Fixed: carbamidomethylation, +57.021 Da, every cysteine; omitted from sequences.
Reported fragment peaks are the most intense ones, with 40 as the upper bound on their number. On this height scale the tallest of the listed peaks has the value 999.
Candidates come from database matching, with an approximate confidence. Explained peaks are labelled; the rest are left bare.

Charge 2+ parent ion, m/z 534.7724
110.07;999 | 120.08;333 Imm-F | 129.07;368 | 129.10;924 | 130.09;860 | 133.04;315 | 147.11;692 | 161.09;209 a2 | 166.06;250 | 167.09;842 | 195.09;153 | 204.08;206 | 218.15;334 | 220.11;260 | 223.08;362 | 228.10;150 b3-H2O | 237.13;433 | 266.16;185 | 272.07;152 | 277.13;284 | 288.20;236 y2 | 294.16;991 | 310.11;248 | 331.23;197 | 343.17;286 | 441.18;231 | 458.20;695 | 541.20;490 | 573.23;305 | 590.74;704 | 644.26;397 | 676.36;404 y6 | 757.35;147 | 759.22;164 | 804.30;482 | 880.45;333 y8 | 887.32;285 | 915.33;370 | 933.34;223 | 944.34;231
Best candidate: TSGFSTAEIR (confidence 90%)
PTMs: none
Elemental formula: C45H73N13O17
Calculated monoisotopic mass: 1067.5247 Da
Error: +5.2 ppm
Intensity explained: 11%
Protein match: Intraflagellar transport protein 81 homolog (Ift81, O35594)
Location: 163-172
Protein's organism: Mus musculus
Measured neutral mass: 1067.530 Da
Order taken from the database: T1-S2, G3-F4, S5-E8, I9-R10

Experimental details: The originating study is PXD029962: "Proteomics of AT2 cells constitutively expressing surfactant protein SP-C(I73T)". The analysed material came from Mus musculus. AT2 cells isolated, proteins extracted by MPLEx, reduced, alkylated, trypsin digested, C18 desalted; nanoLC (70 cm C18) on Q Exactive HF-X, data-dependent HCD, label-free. Sample conditions: strain: C57BL/6J; material: isolated lung alveolar type 2 cells; genotype: Sftpc I73T knock-in (I73T/CreERT). enzyme=trypsin. Fragmentation method: HCD.